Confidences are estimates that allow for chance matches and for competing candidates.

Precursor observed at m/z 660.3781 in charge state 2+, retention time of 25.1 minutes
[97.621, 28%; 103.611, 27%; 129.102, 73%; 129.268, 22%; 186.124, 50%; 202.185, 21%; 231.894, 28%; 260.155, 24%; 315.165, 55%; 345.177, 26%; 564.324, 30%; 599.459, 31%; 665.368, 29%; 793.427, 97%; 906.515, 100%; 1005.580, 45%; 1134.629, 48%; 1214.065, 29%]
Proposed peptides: {"GKEVIQTFNKR": 0.99}
Molecular formula: C58H98N18O17
Calculated mass: 1318.7357 Da
Precursor error: +4.5 ppm
Matched intensity: 59%
Cleavages seen: 6 of 10
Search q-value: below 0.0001
Neutral mass: 1318.742 Da
Order not fixed by the main ion series: G1-K2, F8-R11
Explained peaks:
186.124: b(2)
315.165: b(3)
564.324: y(4)
665.368: y(5)
793.427: y(6)
906.515: y(7)
1005.580: y(8)
1134.629: y(9)

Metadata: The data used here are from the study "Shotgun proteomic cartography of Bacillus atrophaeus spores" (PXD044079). This one is from Bacillus atrophaeus ATCC 9372. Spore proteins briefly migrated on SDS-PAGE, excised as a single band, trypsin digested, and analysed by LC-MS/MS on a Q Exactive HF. Sample conditions: strain: ATCC 9372; material: spores; extract: SDS-PAGE single band, trypsin digest. Digestion was done with trypsin. The data come from Q Exactive HF.